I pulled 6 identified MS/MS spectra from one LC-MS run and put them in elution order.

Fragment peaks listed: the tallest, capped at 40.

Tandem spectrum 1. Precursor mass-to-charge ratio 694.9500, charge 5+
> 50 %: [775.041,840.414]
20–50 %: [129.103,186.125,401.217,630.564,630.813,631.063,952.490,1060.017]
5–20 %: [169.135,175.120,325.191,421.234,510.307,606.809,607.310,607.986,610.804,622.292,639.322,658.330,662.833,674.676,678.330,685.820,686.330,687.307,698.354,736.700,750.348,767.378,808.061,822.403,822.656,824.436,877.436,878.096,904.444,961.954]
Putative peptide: GKPNIGQEQPVDDAAEVPQREPEKERGDPER (90%)
PTMs: none
Marked peaks:
175.120  y1
186.125  b2
325.191  int. PNI
401.217  y3
510.307  b5
606.809  y10(2+)
607.310  y10(2+) isotope
607.986  y15(3+)
674.676  y17(3+)
698.354  y18(3+)
736.700  y19(3+)
775.041  y20(3+)
808.061  y21(3+)
824.436  b8
840.414  y22(3+)
952.490  b9

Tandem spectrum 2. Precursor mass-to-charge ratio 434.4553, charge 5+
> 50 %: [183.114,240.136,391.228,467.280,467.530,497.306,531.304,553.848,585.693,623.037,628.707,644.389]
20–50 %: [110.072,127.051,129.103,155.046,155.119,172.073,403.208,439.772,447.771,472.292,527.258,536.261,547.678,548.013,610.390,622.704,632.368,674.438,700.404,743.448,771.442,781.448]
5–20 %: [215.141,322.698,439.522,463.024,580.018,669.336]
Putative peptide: GNIENGHVKLIVIHLKNNR (99%)
PTMs: none
Marked peaks:
110.072  imm(H)
155.046  b2-NH3
172.073  b2
322.698  y5(2+)
391.228  y6(2+)
403.208  y3
447.771  y7(2+)
497.306  y8(2+)
531.304  y4
547.678  y14(3+)
548.013  y14(3+) isotope
553.848  y9(2+)
585.693  y15(3+)
610.390  y10(2+)
628.707  y16(3+)
644.389  y5
674.438  y11(2+)
781.448  y6

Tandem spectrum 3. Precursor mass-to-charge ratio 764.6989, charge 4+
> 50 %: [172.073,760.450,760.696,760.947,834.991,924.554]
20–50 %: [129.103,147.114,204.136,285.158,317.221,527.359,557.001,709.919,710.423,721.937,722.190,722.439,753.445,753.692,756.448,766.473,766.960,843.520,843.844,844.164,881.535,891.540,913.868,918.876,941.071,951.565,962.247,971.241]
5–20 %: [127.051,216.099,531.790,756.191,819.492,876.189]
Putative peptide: GNIENGHVKLIVIHLKNNREHLPLIGK (99%)
PTMs: none
Marked peaks:
129.103  y1-H2O
147.114  y1
172.073  b2
204.136  y2
285.158  b3
317.221  y3
527.359  y5
531.790  b10(2+)
557.001  y14(3+)
709.919  y12(2+)
710.423  y12(2+) isotope
721.937  y25(4+)
722.190  y25(4+) isotope
722.439  y25(4+) 2nd isotope
760.450  precursor-NH3(4+)
760.696  precursor-NH3(4+) isotope
760.947  precursor-NH3(4+) 2nd isotope
766.473  y13(2+)
819.492  b15(2+)
834.991  y14(2+)
843.520  y22(3+)
881.535  y23(3+)
891.540  y15(2+)
913.868  b24(3+)
924.554  y24(3+)
941.071  y16(2+)
951.565  b25(3+)
962.247  y25(3+)

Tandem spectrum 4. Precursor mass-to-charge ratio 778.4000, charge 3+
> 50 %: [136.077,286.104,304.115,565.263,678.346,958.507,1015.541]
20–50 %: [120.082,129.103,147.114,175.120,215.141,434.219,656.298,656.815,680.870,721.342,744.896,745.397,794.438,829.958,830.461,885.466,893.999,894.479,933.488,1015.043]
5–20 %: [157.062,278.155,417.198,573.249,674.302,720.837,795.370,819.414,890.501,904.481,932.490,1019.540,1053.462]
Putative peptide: SSEIEQAVQSLDRNGVDLLMK isolated at M+1 (90%)
PTMs: none
Marked peaks:
129.103  y1-H2O
147.114  y1
157.062  b2-H2O
278.155  y2
286.104  b3-H2O
304.115  b3
417.198  b4
656.298  b6-H2O
674.302  b6
680.870  y12(2+)
744.896  y13(2+)
745.397  y13(2+) isotope
794.438  y14(2+)
829.958  y15(2+)
830.461  y15(2+) isotope
885.466  y16-NH3(2+)
958.507  y17(2+)
1015.043  y18(2+)
1015.541  y18(2+) isotope

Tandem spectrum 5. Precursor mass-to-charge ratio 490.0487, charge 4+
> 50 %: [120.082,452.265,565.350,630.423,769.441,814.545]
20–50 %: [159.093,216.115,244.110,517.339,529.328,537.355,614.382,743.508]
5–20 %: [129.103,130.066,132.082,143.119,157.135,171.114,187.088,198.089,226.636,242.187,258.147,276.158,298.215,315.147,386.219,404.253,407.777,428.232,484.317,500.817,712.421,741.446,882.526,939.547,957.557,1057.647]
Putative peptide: EALRIFGLGWAIILKEK (99%)
PTMs: none
Marked peaks:
120.082  imm(F)
129.103  y1-H2O
143.119  int. GL-CO
159.093  imm(W)
171.114  int. GL
216.115  int. GW-CO
226.636  b4-H2O(2+)
242.187  int. LK
244.110  int. GW
258.147  y2-H2O
276.158  y2
298.215  int. AII
315.147  int. GWA
404.253  y3
407.777  y7(2+)
428.232  int. LGWA
452.265  b4-H2O
484.317  int. ILKE
500.817  y8(2+)
517.339  y4
529.328  y9(2+)
565.350  b5-H2O
614.382  y11(2+)
630.423  y5
712.421  b6-H2O
743.508  y6
769.441  b7-H2O
814.545  y7
882.526  b8-H2O
939.547  b9-H2O
957.557  b9
1057.647  y9

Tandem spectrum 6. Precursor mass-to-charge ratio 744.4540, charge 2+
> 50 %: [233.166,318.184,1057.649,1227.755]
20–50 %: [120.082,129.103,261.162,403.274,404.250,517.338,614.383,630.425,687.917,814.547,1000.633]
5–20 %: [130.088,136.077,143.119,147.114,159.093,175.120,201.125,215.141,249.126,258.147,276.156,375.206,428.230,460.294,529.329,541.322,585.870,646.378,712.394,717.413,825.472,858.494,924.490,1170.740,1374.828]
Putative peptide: IFGLGWAIILKEK (99%)
PTMs: none
Marked peaks:
120.082  imm(F)
129.103  y1-H2O
130.088  y1-NH3
147.114  y1
159.093  imm(W)
233.166  a2
258.147  y2-H2O
261.162  b2
276.156  y2
318.184  b3
375.206  int. FGLG
404.250  y3
428.230  int. LGWA
517.338  y4
529.329  y9(2+)
585.870  y10(2+)
614.383  y11(2+)
630.425  y5
687.917  y12(2+)
814.547  y7
858.494  b8
1000.633  y8
1057.649  y9
1170.740  y10
1227.755  y11
1374.828  y12

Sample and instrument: The origin of the sample is Homo sapiens. Proteins were subjected to digestion with trypsin. The peptide ions were fragmented by HCD.